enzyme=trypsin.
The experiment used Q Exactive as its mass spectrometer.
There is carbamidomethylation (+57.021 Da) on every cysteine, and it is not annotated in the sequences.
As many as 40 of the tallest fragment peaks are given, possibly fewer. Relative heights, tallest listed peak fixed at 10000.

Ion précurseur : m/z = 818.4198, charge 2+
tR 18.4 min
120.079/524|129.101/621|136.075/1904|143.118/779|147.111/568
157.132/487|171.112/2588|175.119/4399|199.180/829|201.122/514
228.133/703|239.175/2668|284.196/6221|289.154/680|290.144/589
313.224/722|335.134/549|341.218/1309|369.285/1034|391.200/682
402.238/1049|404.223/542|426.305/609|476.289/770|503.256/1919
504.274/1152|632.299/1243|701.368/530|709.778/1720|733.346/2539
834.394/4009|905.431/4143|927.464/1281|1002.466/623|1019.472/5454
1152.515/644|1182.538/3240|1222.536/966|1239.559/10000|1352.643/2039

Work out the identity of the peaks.
1239.56: y11, 284.20: b3, 1019.47: y9, 175.12: y1, 905.43: y8, 834.39: y7, 1182.54: y10, 171.11: b2, 733.35: y6, 1352.64: y12, 503.26: y4, 136.08: imm. Y, 341.22: internal GLLG, 632.30: y5, 1222.54: y11-17, 143.12: a2, 290.14: y2, 335.13: internal GYN

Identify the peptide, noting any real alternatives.
IGLLGYNATTENVDR
Match confidence: 0.99
Other contenders: n/a